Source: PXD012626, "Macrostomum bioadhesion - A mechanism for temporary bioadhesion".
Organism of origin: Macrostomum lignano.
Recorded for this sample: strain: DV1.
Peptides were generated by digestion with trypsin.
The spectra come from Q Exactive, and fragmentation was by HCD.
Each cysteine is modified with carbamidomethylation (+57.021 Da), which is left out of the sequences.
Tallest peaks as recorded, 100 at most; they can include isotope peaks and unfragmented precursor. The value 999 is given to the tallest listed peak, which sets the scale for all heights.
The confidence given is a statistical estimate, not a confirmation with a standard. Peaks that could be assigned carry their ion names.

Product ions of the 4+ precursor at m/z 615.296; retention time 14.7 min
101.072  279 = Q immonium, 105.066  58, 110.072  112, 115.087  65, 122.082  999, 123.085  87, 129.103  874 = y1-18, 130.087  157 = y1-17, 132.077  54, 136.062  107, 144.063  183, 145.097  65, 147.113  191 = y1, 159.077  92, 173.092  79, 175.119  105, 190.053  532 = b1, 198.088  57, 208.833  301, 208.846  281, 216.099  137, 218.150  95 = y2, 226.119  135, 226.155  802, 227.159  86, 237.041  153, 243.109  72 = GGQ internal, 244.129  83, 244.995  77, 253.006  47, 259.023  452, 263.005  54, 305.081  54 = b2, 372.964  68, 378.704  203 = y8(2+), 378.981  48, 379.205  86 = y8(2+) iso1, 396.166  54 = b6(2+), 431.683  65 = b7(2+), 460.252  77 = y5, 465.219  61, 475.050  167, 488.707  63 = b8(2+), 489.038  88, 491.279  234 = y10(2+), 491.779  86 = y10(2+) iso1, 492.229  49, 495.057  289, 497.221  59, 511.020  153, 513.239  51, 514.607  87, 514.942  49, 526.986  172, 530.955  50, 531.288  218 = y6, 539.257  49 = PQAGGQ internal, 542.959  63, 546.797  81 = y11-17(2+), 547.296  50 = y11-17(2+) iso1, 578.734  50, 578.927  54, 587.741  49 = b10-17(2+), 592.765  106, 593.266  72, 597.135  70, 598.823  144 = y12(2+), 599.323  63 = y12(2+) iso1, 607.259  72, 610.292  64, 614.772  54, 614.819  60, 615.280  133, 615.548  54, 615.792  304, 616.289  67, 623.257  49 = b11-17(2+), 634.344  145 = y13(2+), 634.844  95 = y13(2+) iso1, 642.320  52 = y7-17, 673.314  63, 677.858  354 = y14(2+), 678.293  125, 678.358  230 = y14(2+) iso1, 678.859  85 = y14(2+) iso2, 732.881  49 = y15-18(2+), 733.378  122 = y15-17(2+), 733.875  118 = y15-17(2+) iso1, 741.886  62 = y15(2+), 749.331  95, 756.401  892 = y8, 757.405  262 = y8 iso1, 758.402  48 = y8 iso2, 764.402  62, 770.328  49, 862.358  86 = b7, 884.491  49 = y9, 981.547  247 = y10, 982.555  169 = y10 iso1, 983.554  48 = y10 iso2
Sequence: (ac)-M(ox)DKDKDANQSASQPKPQAGGQAK, probability 99%
Mods: acetylation on the N-terminus and oxidation on M1
Elemental formula: C99H164N32O39S
Share of listed intensity explained: 47%
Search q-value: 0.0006
Source protein: Uncharacterized protein (BOX15_Mlig014947g1, A0A267H8A4)
Position in protein: 1-23
Order taken from the database: K3-D6, S12-Q13, P16-Q17, G19-Q21